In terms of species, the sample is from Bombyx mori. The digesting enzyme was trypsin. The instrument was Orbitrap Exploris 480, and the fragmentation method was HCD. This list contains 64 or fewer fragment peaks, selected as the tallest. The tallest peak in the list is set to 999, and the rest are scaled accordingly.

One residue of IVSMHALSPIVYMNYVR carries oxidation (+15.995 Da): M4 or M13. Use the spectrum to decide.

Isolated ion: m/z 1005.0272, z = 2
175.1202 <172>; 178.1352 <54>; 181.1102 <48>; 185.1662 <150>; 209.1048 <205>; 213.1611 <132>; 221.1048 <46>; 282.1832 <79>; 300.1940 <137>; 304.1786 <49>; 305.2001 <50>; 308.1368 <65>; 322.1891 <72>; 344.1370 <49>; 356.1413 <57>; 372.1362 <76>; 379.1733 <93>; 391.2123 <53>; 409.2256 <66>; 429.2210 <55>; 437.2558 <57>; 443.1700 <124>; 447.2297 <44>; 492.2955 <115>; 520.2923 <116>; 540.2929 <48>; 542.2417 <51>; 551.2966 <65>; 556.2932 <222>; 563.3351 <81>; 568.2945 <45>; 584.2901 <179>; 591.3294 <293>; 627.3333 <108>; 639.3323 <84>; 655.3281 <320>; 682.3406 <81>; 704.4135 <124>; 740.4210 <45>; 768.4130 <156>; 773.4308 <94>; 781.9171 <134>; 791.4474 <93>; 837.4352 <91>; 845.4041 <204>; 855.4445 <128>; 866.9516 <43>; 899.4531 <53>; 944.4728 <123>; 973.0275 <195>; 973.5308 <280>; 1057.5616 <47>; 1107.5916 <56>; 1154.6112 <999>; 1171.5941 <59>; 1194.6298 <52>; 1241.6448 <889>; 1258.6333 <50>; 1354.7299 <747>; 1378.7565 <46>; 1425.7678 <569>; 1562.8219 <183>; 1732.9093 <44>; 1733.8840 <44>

Modification site M4, peptide IVSM(+15.99)HALSPIVYMNYVR. For y9+ at 1154.6112, y10+ at 1241.6448 and y11+ at 1354.7299, M4 gives a match and placement on M13 gives none.

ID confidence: 99%
Explained peaks: y1+ at 175.1202; int. HA-CO at 181.1102; a2+ at 185.1662; int. HA at 209.1048; b2+ at 213.1611; b3-H2O+ at 282.1832; b3+ at 300.1940; int. HAL at 322.1891; int. M(+15.99)HA at 356.1413; int. SM(+15.99)H at 372.1362; int. HALS at 409.2256; b4-H2O+ at 429.2210; y3+ at 437.2558; b4+ at 447.2297; b5-CH4SO+ at 520.2923; y4+ at 551.2966; a5+ at 556.2932; b5+ at 584.2901; b6-CH4SO+ at 591.3294; a6+ at 627.3333; b6+ at 655.3281; y5+ at 682.3406; b7-CH4SO+ at 704.4135; a7+ at 740.4210; b7+ at 768.4130; y13++ at 781.9171; b8-CH4SO+ at 791.4474; b8-H2O+ at 837.4352; y6+ at 845.4041; b8+ at 855.4445; y7+ at 944.4728; parent-CH4SO++ at 973.0275; parent-CH4SO++ isotope at 973.5308; y8+ at 1057.5616; y9+ at 1154.6112; y10+ at 1241.6448; y11+ at 1354.7299; y12+ at 1425.7678; y13+ at 1562.8219